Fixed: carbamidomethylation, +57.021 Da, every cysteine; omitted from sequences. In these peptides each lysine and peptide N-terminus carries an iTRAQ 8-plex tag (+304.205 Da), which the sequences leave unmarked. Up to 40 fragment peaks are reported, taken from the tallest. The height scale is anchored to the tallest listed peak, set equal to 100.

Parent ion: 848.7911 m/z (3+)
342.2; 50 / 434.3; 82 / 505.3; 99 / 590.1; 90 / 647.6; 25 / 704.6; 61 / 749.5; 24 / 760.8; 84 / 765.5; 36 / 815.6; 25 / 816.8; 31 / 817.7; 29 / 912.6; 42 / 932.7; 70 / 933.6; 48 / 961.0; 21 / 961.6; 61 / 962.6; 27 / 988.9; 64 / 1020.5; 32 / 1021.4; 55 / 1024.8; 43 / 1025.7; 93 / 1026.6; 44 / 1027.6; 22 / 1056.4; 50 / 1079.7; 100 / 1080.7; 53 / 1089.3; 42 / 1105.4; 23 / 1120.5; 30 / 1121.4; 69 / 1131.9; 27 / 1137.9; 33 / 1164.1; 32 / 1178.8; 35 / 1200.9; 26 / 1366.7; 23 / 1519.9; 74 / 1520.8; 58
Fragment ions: 434.3 -> b1; 505.3 -> b2; 590.1 -> y7^2; 647.6 -> y8^2; 704.6 -> y3; 760.8 -> y10^2; 765.5 -> b4; 815.6 -> y4-H2O; 816.8 -> y11^2; 912.6 -> b5; 932.7 -> y5; 933.6 -> y5 13C; 1020.5 -> y14^2; 1025.7 -> b6; 1026.6 -> b6 13C; 1056.4 -> y15^2; 1079.7 -> y6; 1080.7 -> y6 13C; 1178.8 -> y7; 1366.7 -> b9; 1519.9 -> y10; 1520.8 -> y10 13C
Leading candidate: EAPYM(+15.99)LPEDVFVEKPR - very high, 99%
PTMs: oxidation on M5
Mass error: -1.6 ppm
Matched intensity: 65%
Bond coverage: 10 of 15
Order not shown by the fragments: P3-Y4, P7-E8, V12-E13, K14-R16

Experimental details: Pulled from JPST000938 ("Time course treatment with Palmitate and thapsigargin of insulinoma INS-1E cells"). Derived from Rattus rattus. Sample details: material: INS-1E insulinoma cells; strain: INS-1E. For digestion, trypsin was used. Instrument: LTQ Orbitrap Velos, CID. Fragment m/z values are accurate only to about 0.5.